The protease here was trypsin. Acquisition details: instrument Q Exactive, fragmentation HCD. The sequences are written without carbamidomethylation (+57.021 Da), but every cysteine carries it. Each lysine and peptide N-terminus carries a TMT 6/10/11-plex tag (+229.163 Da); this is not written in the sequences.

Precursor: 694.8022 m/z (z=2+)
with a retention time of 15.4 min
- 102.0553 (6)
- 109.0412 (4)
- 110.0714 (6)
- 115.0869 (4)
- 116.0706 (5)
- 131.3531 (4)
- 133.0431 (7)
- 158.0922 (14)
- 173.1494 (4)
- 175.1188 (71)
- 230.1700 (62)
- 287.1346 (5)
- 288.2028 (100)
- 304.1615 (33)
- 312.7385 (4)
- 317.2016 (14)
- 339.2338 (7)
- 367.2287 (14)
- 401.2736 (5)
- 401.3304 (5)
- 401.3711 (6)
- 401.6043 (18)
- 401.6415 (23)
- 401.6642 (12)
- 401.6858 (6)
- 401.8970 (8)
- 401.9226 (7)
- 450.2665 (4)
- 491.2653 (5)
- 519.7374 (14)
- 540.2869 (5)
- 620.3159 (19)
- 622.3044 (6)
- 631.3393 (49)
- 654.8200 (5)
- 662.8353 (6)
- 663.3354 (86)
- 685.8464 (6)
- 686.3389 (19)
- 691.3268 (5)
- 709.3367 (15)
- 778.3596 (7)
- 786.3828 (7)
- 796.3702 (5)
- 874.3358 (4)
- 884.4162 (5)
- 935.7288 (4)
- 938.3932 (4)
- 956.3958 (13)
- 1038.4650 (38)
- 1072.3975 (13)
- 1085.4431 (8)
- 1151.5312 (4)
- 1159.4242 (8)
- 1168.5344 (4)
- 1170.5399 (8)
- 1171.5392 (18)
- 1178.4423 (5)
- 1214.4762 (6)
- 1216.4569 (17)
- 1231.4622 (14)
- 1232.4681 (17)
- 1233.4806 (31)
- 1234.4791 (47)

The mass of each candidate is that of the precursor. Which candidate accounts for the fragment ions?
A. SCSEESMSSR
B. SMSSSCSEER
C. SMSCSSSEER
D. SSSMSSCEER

Choose D, SSSMSSCEER.

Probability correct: 99%
Matched peaks: 102.0553 imm. E, 133.0431 imm. C(cam), 158.0922 y1-NH3+, 175.1188 y1+, 230.1700 whole tag, 287.1346 y2-NH3+, 304.1615 y2+, 317.2016 b1+, 491.2653 b3+, 622.3044 b4+, 691.3268 b5-H2O+, 709.3367 b5+, 778.3596 b6-H2O+, 796.3702 b6+, 938.3932 b7-H2O+, 956.3958 b7+, 1072.3975 y9+, 1085.4431 b8+, 1214.4762 b9+